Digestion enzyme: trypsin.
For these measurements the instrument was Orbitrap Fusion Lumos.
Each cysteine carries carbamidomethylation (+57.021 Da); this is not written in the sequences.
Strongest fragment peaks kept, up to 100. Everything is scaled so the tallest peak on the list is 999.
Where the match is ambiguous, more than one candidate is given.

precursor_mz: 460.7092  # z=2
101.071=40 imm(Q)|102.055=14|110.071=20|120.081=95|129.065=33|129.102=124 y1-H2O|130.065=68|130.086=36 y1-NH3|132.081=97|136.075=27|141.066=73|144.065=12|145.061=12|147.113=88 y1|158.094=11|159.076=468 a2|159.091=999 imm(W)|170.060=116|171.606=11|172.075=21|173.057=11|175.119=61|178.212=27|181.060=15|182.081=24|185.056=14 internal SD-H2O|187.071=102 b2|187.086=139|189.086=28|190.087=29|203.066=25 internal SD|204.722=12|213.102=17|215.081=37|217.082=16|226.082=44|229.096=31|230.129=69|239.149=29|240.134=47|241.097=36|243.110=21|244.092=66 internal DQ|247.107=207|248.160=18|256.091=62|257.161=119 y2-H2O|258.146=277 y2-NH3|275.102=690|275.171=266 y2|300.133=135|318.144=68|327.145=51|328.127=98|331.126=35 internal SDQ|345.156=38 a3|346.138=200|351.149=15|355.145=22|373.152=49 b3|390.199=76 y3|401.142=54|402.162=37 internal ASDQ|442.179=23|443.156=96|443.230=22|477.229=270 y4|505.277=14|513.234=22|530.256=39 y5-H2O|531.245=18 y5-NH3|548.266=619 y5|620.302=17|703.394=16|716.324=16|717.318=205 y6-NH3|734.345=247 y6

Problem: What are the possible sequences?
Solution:
#1 DAWASDQK, 99%

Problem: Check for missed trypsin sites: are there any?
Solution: It has none.

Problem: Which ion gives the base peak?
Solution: The signal at m/z 159.091 is annotated imm(W): the immonium ion of tryptophan.

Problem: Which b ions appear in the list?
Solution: b2 and b3.